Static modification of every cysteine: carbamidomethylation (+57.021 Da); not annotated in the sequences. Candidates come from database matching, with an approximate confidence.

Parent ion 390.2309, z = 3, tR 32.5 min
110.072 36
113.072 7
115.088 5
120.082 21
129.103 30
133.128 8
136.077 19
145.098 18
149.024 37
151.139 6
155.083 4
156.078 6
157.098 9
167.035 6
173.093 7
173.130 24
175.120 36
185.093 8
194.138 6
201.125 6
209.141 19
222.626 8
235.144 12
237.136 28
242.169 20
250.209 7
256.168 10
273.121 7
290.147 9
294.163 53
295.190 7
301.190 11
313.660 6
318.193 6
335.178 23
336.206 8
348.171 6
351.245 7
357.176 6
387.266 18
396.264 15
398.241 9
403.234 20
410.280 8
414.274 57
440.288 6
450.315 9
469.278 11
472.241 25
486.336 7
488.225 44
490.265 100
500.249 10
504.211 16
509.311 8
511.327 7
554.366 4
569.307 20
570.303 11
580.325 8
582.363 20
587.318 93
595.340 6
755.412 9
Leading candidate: TAKLPAPSIDR
Posterior probability: 0.99
Close rivals: nothing close
PTMs: none
Molecular formula: C51H89N15O16
Precursor error: +8.3 ppm
Explained intensity: 51%
Backbone bonds with an ion: 9 of 10
Organism: Homo sapiens
Precursor neutral mass: 1167.671 Da
Labelled peaks:
* 145.098 = a2
* 155.083 = b2-H2O
* 157.098 = int(PS-CO)
* 173.093 = b2
* 173.130 = int(SI-CO)
* 175.120 = y1
* 185.093 = int(PS)
* 201.125 = int(SI)
* 256.168 = b5++
* 273.121 = y2-NH3
* 290.147 = y2
* 294.163 = y5++
* 301.190 = b3
* 396.264 = b4-H2O
* 403.234 = y3
* 410.280 = int(AKLP)
* 414.274 = b4
* 490.265 = y4
* 511.327 = b5
* 554.366 = a6
* 569.307 = y5-H2O
* 582.363 = b6
* 587.318 = y5
* 755.412 = y7

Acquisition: The sample material stems from Homo sapiens. Recorded for this sample: extract: whole proteome; method: triplex SILAC (light/medium/heavy), basic reversed-phase fractionation, Q Exactive; silac mix: light DMSO, medium lenalidomide 1 uM, heavy lenalidomide 10 uM; fraction: 21. Cleaved with trypsin. Fragmented by HCD.